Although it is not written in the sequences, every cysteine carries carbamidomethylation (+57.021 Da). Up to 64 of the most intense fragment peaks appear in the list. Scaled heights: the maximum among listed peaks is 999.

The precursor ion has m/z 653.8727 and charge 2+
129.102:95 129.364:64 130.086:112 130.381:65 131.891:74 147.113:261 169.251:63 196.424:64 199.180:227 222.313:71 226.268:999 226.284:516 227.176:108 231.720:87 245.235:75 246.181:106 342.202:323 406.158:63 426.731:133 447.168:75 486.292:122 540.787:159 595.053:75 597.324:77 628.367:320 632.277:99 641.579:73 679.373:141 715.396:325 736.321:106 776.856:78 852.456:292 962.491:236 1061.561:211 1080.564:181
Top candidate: LIDLHSPADVVK
Chance of being right: 99%
Alternative assignments: nothing close
Mods: none; Elemental formula: C59H99N15O18; Explained intensity: 54%; Cleavages seen: 9 of 11; From protein: Small ribosomal subunit protein uS10 domain-containing protein (CHLRE_16g660150v5, A0A2K3CTK0); Protein positions: 90-101; Taxon: Chlamydomonas reinhardtii; Order taken from the database: P7-D9
Peak identities: 129.102 = y1-H2O, 130.086 = y1-NH3, 147.113 = y1, 199.180 = a2, 227.176 = b2, 246.181 = y2, 342.202 = b3, 426.731 = y8++, 540.787 = y10++, 597.324 = y11++, 628.367 = y6, 679.373 = b6, 715.396 = y7, 852.456 = y8, 962.491 = b9, 1061.561 = b10, 1080.564 = y10

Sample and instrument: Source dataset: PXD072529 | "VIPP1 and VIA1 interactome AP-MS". Species in the dataset: Synechocystis sp. PCC 6803 and Chlamydomonas reinhardtii. The peptides come from proteins digested with trypsin. For these spectra the fragmentation method was HCD.